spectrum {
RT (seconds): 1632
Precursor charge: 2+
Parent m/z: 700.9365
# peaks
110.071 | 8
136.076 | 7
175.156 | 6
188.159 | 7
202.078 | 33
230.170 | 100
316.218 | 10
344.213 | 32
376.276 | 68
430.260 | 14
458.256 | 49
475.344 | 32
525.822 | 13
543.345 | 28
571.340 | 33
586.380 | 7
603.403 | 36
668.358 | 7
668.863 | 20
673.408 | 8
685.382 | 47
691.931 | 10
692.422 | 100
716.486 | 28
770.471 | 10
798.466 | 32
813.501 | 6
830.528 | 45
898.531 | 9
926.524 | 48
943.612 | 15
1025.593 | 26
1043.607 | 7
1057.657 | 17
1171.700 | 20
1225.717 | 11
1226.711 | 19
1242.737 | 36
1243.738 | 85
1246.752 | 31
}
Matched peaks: 376.28 (y1 +K[TMT6plex]), 475.34 (y2 +V), 603.40 (y3 +Q), 716.49 (y4 +L), 830.53 (y5 +N), 943.61 (y6 +I), 1057.66 (y7 +N), 344.21 (b1 +[TMT6plex]-N), 458.26 (b2 +N), 571.34 (b3 +I), 685.38 (b4 +N), 798.47 (b5 +L), 926.52 (b6 +Q), 1025.59 (b7 +V), 586.38 (y3-NH3), 813.50 (y5-NH3), 668.36 (b4-NH3), 316.22 (a1), 430.26 (a2), 543.35 (a3), 770.47 (a5), 898.53 (a6), 691.93 (precursor-H2O²⁺), 692.42 (precursor-NH3²⁺), 230.17 (whole tag)
Putative peptide: [TMT6plex]-NNINLQVK[TMT6plex] (very strong, 99%)
PTMs: a TMT 6/10/11-plex tag on the N-terminus and a TMT 6/10/11-plex tag on K8 | Elemental formula: C56[13C]8H111N15[15N]2O17 | Error: +2.2 ppm | Cleavages seen: 7 of 7 | Observed mass: 1399.858 Da | Residues the ladder does not order: none

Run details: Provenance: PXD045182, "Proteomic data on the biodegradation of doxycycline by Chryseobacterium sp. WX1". The sample under study is from Chryseobacterium sp. P567. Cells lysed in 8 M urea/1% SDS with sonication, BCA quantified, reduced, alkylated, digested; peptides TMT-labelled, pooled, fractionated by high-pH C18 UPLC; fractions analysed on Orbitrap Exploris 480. The sample: strain: WX1; material: cells; time: 24 h; medium: doxycycline degradation medium. The proteins had been digested by trypsin. The fragmentation method was HCD, and the measurements were made on Orbitrap Exploris 480.